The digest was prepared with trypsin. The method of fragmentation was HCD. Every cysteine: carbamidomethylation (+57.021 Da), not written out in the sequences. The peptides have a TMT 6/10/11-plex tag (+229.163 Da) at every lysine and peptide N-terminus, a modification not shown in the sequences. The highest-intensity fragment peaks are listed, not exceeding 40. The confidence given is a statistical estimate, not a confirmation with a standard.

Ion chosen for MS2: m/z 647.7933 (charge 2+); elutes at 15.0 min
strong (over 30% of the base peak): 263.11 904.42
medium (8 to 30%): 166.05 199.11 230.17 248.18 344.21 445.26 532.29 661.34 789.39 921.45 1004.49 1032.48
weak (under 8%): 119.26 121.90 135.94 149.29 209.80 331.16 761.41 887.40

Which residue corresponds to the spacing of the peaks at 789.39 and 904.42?
Peak-to-peak difference 115.03; matches aspartate (D), residue mass 115.03.

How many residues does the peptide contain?
Length: 9 residues.

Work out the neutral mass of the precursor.
Take the m/z, subtract 1.00728, multiply what remains by 2, and you get 1293.572 Da.

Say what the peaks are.
263.11 y2, 904.42 b6, 166.05 y1, 199.11 y2-CH4SO, 661.34 b4, 1032.48 b7, 230.17 tag ion, 1004.49 a7, 789.39 b5, 532.29 b3, 344.21 b1, 445.26 b2, 887.40 b6-NH3

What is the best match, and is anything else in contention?
1. NTSEQDQPM(ox) - firm, 98%

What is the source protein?
Lamin-B1 (LMNB1, P20700, Homo sapiens), residues 458 to 466 (not unique: other genes encoding it, 1).